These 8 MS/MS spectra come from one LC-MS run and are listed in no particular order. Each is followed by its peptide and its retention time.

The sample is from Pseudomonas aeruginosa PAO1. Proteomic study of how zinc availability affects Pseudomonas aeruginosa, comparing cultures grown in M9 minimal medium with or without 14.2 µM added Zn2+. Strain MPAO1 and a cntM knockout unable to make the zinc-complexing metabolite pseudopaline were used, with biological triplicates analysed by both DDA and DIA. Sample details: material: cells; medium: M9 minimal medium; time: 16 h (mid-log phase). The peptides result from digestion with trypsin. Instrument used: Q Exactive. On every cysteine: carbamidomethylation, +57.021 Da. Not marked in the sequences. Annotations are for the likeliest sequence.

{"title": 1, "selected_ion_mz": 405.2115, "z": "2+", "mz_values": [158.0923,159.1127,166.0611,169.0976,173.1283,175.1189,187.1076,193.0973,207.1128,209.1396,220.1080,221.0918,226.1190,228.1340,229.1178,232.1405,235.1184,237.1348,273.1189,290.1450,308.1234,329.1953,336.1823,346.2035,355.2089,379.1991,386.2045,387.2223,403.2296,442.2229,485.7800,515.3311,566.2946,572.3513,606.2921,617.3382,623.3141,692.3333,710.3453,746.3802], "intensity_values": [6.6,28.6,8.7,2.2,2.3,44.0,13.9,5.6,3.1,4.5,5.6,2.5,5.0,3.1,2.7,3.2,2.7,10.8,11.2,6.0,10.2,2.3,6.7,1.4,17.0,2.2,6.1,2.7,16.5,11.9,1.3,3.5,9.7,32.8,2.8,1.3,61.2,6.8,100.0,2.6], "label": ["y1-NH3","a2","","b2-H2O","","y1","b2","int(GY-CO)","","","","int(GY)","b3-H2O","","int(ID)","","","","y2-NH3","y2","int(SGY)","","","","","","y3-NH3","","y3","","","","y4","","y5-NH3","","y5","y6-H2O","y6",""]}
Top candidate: VSGYIDR, probability 99%
Recorded at 35.3 min

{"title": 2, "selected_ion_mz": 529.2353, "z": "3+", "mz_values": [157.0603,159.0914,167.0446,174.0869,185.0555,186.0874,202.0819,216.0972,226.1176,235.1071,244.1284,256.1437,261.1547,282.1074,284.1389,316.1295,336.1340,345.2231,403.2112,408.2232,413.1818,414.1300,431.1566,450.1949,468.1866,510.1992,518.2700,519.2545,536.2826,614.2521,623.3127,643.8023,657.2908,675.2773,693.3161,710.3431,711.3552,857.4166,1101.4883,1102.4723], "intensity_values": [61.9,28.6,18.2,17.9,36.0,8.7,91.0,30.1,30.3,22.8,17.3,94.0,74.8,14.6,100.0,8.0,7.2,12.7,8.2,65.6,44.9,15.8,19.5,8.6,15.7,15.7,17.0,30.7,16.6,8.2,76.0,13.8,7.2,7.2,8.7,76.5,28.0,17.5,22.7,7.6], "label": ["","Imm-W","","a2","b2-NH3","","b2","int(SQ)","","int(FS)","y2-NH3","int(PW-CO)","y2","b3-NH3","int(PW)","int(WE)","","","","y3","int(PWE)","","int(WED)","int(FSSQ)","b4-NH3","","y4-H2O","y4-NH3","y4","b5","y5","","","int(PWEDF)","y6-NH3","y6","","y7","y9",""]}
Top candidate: SNPWEDFSSQFNK, probability 99%
Recorded at 158.0 min

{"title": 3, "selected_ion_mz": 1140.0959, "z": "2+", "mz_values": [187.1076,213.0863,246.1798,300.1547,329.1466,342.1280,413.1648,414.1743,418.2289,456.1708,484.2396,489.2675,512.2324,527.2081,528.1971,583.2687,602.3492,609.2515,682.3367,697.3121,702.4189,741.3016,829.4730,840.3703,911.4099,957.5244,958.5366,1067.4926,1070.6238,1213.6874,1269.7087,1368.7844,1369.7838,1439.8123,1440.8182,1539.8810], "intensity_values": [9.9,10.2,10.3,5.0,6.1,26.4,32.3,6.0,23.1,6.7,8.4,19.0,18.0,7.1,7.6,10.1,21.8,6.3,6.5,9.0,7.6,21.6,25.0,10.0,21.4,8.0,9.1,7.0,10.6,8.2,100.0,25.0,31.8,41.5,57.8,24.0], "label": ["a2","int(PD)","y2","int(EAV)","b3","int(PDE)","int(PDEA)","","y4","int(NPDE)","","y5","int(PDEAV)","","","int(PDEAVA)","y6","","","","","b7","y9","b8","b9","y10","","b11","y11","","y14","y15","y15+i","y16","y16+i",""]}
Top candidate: DVNPDEAVAVGAAIQGAVLAGDVK, probability 99%
Recorded at 188.4 min

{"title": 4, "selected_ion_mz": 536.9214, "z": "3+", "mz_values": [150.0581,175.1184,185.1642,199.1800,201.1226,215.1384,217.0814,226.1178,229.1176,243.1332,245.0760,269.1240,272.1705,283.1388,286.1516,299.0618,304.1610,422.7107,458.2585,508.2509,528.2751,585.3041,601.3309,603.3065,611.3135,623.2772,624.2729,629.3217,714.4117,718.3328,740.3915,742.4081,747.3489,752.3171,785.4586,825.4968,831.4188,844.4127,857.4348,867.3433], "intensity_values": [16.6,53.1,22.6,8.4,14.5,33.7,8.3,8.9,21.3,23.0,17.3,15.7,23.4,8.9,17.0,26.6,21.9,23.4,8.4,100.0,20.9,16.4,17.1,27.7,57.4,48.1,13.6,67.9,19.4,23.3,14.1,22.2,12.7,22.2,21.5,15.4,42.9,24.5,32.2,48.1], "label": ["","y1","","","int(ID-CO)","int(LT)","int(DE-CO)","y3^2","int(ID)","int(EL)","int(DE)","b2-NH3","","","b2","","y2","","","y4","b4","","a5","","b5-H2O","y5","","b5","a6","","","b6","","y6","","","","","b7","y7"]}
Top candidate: ERELTIDEDGFER, probability 99%
Recorded at 96.9 min

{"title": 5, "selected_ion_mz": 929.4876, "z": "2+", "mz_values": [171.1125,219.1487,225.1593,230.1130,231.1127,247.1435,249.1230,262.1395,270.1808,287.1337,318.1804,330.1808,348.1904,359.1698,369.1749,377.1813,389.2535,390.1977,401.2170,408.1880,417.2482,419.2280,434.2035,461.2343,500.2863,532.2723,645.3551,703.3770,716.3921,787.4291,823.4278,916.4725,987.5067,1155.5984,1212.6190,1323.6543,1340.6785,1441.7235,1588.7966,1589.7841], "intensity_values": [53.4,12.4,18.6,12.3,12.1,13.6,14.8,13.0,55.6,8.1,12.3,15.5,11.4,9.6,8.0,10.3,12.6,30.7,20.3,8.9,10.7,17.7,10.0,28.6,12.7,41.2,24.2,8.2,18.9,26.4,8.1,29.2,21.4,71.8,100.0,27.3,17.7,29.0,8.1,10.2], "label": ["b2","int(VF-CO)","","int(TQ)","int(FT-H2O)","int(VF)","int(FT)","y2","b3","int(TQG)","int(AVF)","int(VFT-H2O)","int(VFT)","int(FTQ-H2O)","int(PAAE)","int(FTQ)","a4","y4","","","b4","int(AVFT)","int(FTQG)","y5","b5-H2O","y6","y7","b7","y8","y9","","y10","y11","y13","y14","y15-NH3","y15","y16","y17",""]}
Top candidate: VAVFTQGPAAEAALAAGADK, probability 99%
Recorded at 132.9 min

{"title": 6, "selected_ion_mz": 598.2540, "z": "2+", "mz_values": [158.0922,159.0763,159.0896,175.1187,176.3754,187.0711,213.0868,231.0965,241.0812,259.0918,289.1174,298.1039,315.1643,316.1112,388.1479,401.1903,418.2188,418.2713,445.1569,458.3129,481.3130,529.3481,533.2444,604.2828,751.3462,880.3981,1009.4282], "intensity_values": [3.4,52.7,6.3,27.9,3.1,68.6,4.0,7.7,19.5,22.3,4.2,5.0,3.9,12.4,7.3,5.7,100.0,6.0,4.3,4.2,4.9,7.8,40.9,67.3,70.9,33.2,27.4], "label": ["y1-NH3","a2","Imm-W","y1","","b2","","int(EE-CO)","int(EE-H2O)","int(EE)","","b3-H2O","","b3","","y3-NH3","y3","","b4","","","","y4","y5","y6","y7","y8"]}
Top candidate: GEEEFADGWR, probability 99%
Recorded at 99.9 min

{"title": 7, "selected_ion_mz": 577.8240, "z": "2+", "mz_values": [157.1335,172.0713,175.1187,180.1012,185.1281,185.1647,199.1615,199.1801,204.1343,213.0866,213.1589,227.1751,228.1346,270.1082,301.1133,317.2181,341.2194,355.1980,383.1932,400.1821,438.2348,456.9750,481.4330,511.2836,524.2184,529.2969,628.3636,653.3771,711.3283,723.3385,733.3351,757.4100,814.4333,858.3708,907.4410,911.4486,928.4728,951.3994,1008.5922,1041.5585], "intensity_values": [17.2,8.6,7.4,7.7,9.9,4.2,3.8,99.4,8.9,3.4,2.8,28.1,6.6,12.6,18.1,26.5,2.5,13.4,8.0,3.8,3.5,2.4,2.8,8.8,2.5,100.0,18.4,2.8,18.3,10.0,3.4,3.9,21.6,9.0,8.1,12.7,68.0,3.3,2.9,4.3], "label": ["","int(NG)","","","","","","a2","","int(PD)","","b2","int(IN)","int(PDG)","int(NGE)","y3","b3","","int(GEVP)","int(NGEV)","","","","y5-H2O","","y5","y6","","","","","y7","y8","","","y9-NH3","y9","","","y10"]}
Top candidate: IINGEVPDGLK, probability 99%
Recorded at 85.8 min

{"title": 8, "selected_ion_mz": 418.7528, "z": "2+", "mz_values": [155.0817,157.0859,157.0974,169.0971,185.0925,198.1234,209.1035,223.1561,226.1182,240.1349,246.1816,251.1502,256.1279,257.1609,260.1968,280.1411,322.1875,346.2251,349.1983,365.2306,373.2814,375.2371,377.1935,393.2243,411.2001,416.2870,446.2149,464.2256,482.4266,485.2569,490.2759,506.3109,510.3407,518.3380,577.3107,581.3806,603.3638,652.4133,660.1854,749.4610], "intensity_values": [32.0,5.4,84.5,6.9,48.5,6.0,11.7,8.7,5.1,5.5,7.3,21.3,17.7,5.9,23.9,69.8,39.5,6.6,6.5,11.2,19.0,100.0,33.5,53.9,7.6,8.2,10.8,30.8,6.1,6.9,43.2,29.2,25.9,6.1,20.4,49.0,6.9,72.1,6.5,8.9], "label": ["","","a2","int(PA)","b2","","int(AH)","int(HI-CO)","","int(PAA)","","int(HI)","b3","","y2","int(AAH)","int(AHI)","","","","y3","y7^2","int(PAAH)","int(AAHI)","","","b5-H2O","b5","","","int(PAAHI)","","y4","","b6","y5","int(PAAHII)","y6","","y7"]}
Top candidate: SPAAHIIK, probability 99%
Recorded at 25.2 min